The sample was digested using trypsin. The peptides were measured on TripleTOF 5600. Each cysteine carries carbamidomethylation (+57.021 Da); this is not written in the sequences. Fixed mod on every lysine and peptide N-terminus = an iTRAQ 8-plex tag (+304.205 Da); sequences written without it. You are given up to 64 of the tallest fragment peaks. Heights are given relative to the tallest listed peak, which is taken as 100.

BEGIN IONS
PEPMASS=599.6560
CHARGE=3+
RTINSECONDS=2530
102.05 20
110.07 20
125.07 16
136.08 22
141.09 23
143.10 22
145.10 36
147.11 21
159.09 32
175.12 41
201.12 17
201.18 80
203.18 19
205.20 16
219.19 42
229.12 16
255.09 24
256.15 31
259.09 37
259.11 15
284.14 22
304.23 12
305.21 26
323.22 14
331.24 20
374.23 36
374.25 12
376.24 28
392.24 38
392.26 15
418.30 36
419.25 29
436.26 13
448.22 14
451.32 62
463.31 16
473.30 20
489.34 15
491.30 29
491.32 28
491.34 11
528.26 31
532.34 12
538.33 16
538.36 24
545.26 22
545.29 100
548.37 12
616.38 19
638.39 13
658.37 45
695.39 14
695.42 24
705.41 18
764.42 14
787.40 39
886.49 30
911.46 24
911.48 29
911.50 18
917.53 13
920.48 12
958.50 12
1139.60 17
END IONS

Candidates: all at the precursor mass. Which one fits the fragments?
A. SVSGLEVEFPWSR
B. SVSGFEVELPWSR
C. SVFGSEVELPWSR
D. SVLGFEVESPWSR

Answer C: SVFGSEVELPWSR. b and y ion matches: 5 for A, 10 for B, 12 for C and 5 for D.

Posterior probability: 0.99
Fragment ions: 545.29 -> y4 | 658.37 -> y5 | 175.12 -> y1 | 787.40 -> y6 | 392.24 -> b1 | 159.09 -> imm W | 528.26 -> y4-NH3 | 886.49 -> y7 | 911.48 -> b6 | 491.32 -> b2 | 102.05 -> imm E | 473.30 -> b2-H2O | 1139.60 -> b8 | 463.31 -> a2 | 695.39 -> b4 | 448.22 -> y3 | 764.42 -> b5-H2O | 638.39 -> b3